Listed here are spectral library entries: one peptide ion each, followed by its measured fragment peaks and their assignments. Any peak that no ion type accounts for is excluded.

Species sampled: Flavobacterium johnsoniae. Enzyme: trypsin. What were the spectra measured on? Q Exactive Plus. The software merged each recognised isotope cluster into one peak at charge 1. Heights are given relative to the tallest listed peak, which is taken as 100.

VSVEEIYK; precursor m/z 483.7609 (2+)
mz[72.081] = 100 [immonium V]
mz[84.081] = 11 [immonium K-NH3]
mz[86.097] = 22 [immonium L/I]
mz[129.102] = 8 [y(1)-H2O]
mz[130.086] = 3 [y(1)-NH3]
mz[136.076] = 6 [immonium Y]
mz[147.112] = 6 [y(1)]
mz[159.112] = 21 [a(2)]
mz[169.097] = 5 [b(2)-H2O]
mz[187.108] = 22 [b(2)]
mz[259.092] = 4 [EE internal]
mz[310.175] = 10 [y(2)]
mz[358.159] = 4 [VEE internal]
mz[372.175] = 5 [EEI internal]
mz[423.262] = 4 [y(3)]
mz[445.191] = 4 [SVEE internal]
mz[552.296] = 4 [y(4)]
mz[681.344] = 16 [y(5)]
mz[780.411] = 21 [y(6)]
mz[867.439] = 32 [y(7)]
Certainty: 99%